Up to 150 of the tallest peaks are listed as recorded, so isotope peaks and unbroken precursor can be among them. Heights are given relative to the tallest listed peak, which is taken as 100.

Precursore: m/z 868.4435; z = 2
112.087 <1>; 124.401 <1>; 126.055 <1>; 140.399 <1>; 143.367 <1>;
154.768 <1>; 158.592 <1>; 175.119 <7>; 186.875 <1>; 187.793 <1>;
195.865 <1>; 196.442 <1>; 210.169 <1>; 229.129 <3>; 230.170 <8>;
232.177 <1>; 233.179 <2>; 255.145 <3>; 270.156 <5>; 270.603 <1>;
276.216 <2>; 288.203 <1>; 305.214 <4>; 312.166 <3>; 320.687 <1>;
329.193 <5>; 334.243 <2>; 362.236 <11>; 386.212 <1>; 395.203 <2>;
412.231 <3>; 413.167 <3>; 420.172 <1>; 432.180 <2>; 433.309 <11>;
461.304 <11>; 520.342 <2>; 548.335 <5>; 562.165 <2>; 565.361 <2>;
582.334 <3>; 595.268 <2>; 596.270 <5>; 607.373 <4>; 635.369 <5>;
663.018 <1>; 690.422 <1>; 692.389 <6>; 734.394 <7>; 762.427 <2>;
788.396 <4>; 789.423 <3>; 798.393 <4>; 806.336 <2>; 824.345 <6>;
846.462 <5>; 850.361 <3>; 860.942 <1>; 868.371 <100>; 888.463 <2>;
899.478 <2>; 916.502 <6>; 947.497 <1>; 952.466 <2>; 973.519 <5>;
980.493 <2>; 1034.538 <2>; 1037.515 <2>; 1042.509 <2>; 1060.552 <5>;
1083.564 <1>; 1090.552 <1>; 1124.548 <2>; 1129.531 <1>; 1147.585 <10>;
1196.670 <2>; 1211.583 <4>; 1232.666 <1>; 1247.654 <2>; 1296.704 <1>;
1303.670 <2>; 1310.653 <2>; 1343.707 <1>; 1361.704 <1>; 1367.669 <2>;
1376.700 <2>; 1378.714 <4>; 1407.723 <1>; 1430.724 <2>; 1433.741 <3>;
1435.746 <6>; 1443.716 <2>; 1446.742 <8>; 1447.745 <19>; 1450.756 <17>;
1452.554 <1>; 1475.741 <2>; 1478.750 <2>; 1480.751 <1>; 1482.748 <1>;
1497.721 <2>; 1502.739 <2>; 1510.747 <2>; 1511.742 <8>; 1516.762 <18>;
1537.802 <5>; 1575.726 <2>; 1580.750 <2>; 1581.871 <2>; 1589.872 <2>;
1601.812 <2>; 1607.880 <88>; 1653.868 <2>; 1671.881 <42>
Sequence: [TMTpro]-GVSSGPGPM[Oxidation]GLM[Oxidation]GPR
Confidence: firm, 99%
Mods: a TMTpro tag on the N-terminus, oxidation on M9 and oxidation on M12 | Theoretical neutral mass: 1734.8718 Da | Error: +0.4 ppm | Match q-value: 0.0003 | Measured neutral mass: 1734.872 Da | Order not fixed by the main ion series: P6-G7, P8-M9, G10-M12, G13-P14
Peaks accounted for:
| m/z | ion |
|---|---|
| 175.12 | y1 |
| 329.19 | y3 |
| 362.24 | b1 |
| 461.30 | b2 |
| 548.34 | b3 |
| 635.37 | b4 |
| 692.39 | b5 |
| 846.46 | b7 |
| 1090.55 | b9 |
| 255.15 | y2-NH3 |
| 312.17 | y3-NH3 |
| 412.23 | y4-CH4SO |
| 582.33 | y6-CH4SO |
| 980.49 | y10-CH4SO |
| 1037.52 | y11-CH4SO |
| 1124.55 | y12-CH4SO |
| 1211.58 | y13-CH4SO |
| 1310.65 | y14-CH4SO |
| 334.24 | a1 |
| 433.31 | a2 |
| 520.34 | a3 |
| 607.37 | a4 |
| 112.09 | imm R-NH3 |
| 305.21 | intact tag |

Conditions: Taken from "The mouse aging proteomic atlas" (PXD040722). The sample was obtained from Mus musculus. Sample details: strain: C57BL/6J; genotype: wild type; mixed in run: ages 6, 15, 24 and 30 months. Enzymatic digestion was performed using trypsin. Which instrument? Orbitrap Fusion Lumos.